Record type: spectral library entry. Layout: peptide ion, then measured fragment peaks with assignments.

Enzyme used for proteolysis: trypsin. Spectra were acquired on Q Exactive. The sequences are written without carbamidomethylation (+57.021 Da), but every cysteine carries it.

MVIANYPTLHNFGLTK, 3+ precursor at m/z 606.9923
101.1080 2 imm(K)
104.0533 32 imm(M)
110.0717 11 imm(H)
120.0814 15 imm(F)
129.1027 18 y1-H2O
130.0866 8 y1-NH3
136.0759 26 imm(Y)
141.0658 3
147.1128 16 y1
155.1182 5
157.1340 8 internal-IA-CO
158.1004 48
169.0607 5
171.1128 3 internal-GL
181.0972 5 internal-PT-H2O
183.1133 3
185.1289 13 internal-IA
185.1650 6 internal-VI-CO
186.0872 19 internal-AN
199.1081 5 internal-PT
200.1397 11
201.1240 12 y4-NH3++
203.1215 100 a2
205.1165 2
213.1598 2 internal-VI
228.1348 3
231.1163 27 b2
232.0748 2
233.0911 2
248.1031 3
248.1606 10 y2
250.1187 19
252.1084 4 internal-HN
260.1970 5
263.1396 8
299.1724 18 internal-IAN
344.1985 2 b3
345.1595 3
347.1711 2
349.1530 2 internal-ANY
376.2180 2
418.2658 3 y4
449.2523 2 internal-PTLH
457.2266 2
563.2839 3
563.3582 3
565.3295 7 y5
569.2830 5
679.3774 13 y6
710.3575 4 internal-PTLHNF
739.3711 4
767.3826 3
816.4408 16 y7
817.4333 5
868.4486 2
880.4596 5
929.5170 6 y8
985.4976 2
1030.5547 7 y9
1109.5981 3 y10-H2O
1110.5868 3 y10-NH3
1127.6267 75 y10
1129.6105 7
1290.6791 6 y11
Estimated confidence: very high, 99%

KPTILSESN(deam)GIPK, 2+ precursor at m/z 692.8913
102.0555 4 imm(E)
110.0716 18
112.0508 4
115.0869 3
129.1026 51 y1-H2O
130.0865 10 y1-NH3
136.0622 5
136.0759 11
147.1130 22 y1
158.0927 4
175.1191 21
183.1493 5 internal-IP-CO
187.1447 4 internal-TI-CO
199.1079 5 internal-PT
199.9938 16
209.1287 7 b2-NH3
211.1443 9 internal-IP
214.1190 4
215.1390 8 internal-TI
226.1555 42 b2
229.1183 4
244.1657 100 y2
268.9998 4
288.2032 42
294.1815 7
307.1435 10
312.0486 4
312.1924 8 b6-NH3++
318.1777 14
338.1819 5
339.2394 4 y3-H2O
414.2723 16 y4
440.2877 4 b4
451.2294 5
481.2448 4
482.2436 9
553.3688 5 b5
561.2878 5
564.2841 5
578.2948 11
579.2972 63
589.2462 3
605.2466 5
616.3291 4 y6
630.2899 4
653.2804 5
657.3812 3
674.3677 10
684.3143 5
684.3831 4
832.4045 27 y8
945.4910 25 y9
971.5039 9 b9
979.4568 3
1010.5076 7 b10-H2O
1028.5219 19 b10
1033.4073 20
1058.5717 7 y10
1096.4150 12
1124.5946 5 b11-NH3
1141.6113 38 b11
1159.6226 18 y11
1256.6716 12 y12
1384.7704 24 prec
Estimated confidence: very high, 98%

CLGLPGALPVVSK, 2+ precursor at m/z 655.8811
102.0557 2
110.0718 10
120.0813 100
127.0870 16
129.1027 10 y1-H2O
130.0869 13 y1-NH3
133.0431 9 a1
136.0763 18
147.1130 19 y1
155.0813 2
155.1183 2
161.0381 2
169.1337 2
183.1124 3
197.1284 7
200.1397 2
205.1017 3
216.0989 2
226.0826 4
226.1184 13 internal-PGA
228.1345 4
229.1001 5
233.1653 46
234.1239 2
234.1450 6 y2
244.0934 15
246.1275 40 a2
249.1599 3
260.1971 7
261.1599 12
262.1188 7
270.1089 7
274.1226 24 b2
296.1958 3 internal-PVV
304.1293 6
311.2082 6
322.1398 6
331.1431 58 b3
333.2131 5 y3
339.2028 10 internal-LPGA
358.1358 9
407.2668 4
433.1873 4
436.2557 3 internal-PGALP
471.2228 3
494.2968 9
529.3352 21 y5
535.3219 6 internal-PGALPV
581.3303 26
634.3894 2
642.4112 2
694.4126 8
808.4585 10
867.5352 17 y9
868.5278 6
937.4934 13
947.4745 2
1036.5629 8
1042.4758 2
1050.5017 3
1051.5383 23
1052.5283 8
1198.6112 3
1199.6008 4
Estimated confidence: very high, 99%